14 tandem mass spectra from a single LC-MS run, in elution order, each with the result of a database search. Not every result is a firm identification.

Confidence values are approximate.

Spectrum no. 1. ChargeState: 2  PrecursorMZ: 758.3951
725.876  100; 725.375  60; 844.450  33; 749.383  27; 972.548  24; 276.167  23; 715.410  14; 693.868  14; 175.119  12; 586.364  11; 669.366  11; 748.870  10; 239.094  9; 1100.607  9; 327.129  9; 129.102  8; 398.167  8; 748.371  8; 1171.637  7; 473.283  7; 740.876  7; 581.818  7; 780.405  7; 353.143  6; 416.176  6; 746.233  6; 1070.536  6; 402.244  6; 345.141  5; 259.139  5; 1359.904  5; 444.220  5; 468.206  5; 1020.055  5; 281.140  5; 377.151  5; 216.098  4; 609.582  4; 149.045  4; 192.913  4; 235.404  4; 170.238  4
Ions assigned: 175.119 = y1 | 327.129 = b3-H2O | 345.141 = b3 | 398.167 = b4-H2O | 402.244 = y3 | 416.176 = b4 | 473.283 = y4 | 586.364 = y5 | 693.868 = y12 2+ | 715.410 = y6 | 749.383 = p-H2O 2+ | 844.450 = y7 | 972.548 = y8 | 1100.607 = y9 | 1171.637 = y10
Peptide call: ESQAQKEELAQVR
Match confidence: very high

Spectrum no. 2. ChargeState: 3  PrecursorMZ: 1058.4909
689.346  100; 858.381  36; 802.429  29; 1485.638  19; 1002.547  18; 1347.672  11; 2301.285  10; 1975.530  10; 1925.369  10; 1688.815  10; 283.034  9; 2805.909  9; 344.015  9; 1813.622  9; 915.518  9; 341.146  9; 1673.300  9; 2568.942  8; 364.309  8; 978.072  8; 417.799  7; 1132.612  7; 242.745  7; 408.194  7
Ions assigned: 341.146 = int. PQD | 689.346 = y7 | 802.429 = y8 | 858.381 = b8 | 915.518 = y9 | 1002.547 = y10 | 1485.638 = b14 | 1688.815 = y17
Peptide call: KTPDESAEPQDSAEPASSSQESLLPATDASK
Match confidence: low

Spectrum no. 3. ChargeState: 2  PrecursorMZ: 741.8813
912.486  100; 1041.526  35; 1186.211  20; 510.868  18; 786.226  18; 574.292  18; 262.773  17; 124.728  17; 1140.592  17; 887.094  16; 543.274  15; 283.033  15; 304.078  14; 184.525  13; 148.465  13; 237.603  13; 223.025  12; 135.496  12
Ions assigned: 574.292 = y6 | 912.486 = y10 | 1041.526 = y11 | 1140.592 = y12
Peptide call: GDGLVEPGLASGPSAR
Match confidence: high

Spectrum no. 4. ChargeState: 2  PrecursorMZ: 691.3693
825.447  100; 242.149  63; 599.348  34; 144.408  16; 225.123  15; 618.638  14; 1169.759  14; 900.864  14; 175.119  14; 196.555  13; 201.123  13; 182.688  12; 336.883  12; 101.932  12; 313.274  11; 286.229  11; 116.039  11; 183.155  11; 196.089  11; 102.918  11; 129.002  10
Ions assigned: 175.119 = y1 | 201.123 = int. VT | 225.123 = b2-NH3 | 242.149 = b2 | 599.348 = y5 | 825.447 = y7
Peptide call: LQVTDPEPEVVR
Match confidence: high

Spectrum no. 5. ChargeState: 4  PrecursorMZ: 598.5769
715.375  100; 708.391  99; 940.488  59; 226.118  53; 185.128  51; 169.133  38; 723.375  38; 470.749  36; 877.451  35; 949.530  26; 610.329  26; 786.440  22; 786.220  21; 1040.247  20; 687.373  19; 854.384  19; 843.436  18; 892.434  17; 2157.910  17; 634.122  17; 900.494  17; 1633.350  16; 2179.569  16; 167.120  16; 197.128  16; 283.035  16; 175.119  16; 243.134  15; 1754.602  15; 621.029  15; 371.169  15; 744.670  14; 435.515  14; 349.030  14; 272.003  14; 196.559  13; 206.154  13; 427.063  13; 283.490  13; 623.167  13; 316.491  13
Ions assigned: 175.119 = y1 | 610.329 = y10 2+ | 708.391 = y12 2+ | 715.375 = y6-NH3 | 723.375 = b7 | 786.440 = y14 2+ | 877.451 = b9 | 900.494 = y8
Peptide call: GRPPLSDPGVPVYRPATLNTQR
Match confidence: high

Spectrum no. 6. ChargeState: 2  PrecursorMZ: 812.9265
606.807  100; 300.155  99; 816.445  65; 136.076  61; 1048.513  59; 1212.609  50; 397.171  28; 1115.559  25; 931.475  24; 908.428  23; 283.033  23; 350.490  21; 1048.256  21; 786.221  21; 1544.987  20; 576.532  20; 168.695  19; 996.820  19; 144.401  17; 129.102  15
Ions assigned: 129.102 = y1-H2O | 300.155 = b3 | 397.171 = int. PPSD | 606.807 = y12 2+ | 816.445 = y8 | 931.475 = y9 | 1115.559 = y11 | 1212.609 = y12
Peptide call: IADLPPSDPSLVDGTK
Match confidence: high

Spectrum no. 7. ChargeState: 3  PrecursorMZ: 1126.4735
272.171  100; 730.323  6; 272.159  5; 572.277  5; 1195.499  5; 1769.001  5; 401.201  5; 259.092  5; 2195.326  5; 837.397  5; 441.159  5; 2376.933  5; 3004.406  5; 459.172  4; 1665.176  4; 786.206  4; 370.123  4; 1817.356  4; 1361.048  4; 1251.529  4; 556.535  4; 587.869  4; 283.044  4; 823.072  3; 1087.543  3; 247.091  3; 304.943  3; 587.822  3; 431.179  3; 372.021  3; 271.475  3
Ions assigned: 259.092 = int. EE | 272.159 = b3 | 272.171 = y2 | 401.201 = b4 | 431.179 = int. EATE | 459.172 = int. EEEA | 572.277 = y5 | 730.323 = b7 | 837.397 = y7 | 1195.499 = y21 2+
Peptide call: TAVEEEAEEEDDSGVEATEEDLYHQQGDPR
Match confidence: low

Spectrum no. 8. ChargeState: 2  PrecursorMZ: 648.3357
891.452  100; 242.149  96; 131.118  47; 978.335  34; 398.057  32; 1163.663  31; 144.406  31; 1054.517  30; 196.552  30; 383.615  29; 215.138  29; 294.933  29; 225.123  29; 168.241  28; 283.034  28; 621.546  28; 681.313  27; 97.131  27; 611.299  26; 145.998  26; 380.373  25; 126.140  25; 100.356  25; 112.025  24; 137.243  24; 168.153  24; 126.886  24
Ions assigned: 225.123 = b2-NH3 | 242.149 = b2 | 681.313 = y5 | 891.452 = y7 | 1054.517 = y8
Peptide call: LQYPLEEFTR
Match confidence: high

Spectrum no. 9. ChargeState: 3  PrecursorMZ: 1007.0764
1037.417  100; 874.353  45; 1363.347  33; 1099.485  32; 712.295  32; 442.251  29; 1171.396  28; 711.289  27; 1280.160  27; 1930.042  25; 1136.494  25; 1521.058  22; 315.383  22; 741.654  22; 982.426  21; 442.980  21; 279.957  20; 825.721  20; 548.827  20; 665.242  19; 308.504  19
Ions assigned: 711.289 = y6 | 874.353 = y7 | 1037.417 = y8 | 1136.494 = y9
Peptide call: DSQSSDGSAQAPSEFGSNMVYYYDDGNK
Match confidence: low

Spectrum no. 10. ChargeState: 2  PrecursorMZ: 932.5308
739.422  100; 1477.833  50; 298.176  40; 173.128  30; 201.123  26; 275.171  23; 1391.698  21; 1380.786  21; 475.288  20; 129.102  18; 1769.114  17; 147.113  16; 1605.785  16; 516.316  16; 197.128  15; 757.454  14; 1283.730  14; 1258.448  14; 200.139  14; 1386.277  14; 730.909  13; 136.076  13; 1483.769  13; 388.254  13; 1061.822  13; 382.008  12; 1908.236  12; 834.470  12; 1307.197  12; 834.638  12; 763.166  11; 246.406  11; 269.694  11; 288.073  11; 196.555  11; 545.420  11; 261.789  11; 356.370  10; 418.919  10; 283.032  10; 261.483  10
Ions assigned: 129.102 = y1-H2O | 147.113 = y1 | 197.128 = b2-H2O | 275.171 = y2 | 298.176 = b3-H2O | 516.316 = y5 | 730.909 = y15-NH3 2+ | 739.422 = y15 2+ | 757.454 = y7 | 1283.730 = y13 | 1380.786 = y14 | 1477.833 = y15
Peptide call: LTTAPPGGELAVLQAAVQK
Match confidence: high

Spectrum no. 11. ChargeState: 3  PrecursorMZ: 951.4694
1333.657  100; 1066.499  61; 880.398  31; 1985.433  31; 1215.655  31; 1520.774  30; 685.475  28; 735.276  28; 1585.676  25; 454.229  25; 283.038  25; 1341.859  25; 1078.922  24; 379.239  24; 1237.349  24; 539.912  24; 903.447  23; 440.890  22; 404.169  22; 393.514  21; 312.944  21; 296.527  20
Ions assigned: 454.229 = int. PVQE | 880.398 = y8 | 903.447 = b9 | 1066.499 = y10 | 1333.657 = y13
Peptide call: VSGELFAQAPVQEYPGISVETVSDSSR
Match confidence: low

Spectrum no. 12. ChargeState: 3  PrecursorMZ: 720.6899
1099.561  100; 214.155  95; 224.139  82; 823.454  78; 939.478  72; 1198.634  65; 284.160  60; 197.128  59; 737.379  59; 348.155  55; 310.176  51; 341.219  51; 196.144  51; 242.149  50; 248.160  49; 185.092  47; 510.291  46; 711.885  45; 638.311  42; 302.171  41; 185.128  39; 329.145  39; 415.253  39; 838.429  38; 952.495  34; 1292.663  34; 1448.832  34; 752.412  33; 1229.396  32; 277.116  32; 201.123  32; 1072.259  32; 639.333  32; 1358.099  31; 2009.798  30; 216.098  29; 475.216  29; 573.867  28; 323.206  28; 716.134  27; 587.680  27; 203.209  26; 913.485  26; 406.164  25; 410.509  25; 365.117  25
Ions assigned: 185.092 = b2-H2O | 284.160 = b3-H2O | 302.171 = b3 | 310.176 = y2 | 329.145 = int. VND | 415.253 = b4 | 638.311 = y5 | 737.379 = y6 | 838.429 = y7 | 939.478 = y8
Peptide call: TTVLLADMNDFTTVNDVYK
Match confidence: high

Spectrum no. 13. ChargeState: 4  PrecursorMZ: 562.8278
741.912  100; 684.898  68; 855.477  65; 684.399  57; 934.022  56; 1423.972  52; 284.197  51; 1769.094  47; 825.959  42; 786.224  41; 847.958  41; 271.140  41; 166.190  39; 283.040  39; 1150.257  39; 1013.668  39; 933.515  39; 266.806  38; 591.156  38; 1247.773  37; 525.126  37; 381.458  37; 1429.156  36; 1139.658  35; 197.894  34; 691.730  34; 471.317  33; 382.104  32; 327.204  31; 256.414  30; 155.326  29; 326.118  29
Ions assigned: 271.140 = int. GVN | 284.197 = b3 | 327.204 = int. VNL | 684.399 = y11 2+ | 684.898 = y11 2+ 13C | 741.912 = y12 2+ | 855.477 = y14 2+ | 933.515 = y16 2+ | 934.022 = y16 2+ 13C
Peptide call: LGLVGVNLDLNGVREWLKPR
Match confidence: high

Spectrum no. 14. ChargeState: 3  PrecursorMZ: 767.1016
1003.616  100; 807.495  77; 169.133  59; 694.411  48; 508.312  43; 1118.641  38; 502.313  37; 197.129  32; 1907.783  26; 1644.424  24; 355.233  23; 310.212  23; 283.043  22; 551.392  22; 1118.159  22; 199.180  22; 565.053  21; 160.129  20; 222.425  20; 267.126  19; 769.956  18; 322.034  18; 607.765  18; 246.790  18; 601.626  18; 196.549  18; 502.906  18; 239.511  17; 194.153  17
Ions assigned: 169.133 = int. PV-CO | 197.129 = int. PV | 199.180 = a2 | 310.212 = int. PVL | 355.233 = b3 | 502.313 = y9 2+ | 508.312 = y4 | 694.411 = y6 | 807.495 = y7 | 1003.616 = y9 | 1118.641 = y10
Peptide call: LLQAQESAGGILDPVLSVFLTK
Match confidence: high

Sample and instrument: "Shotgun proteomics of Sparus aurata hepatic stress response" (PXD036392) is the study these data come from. The sample comes from Sparus aurata. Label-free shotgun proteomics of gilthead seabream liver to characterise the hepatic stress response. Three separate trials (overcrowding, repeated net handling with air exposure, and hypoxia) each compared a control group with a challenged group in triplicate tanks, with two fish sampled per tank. Conditions of this sample: material: liver; trial: overcrowding; time: 54 days. The protease here was trypsin. Instrument of acquisition: Q Exactive.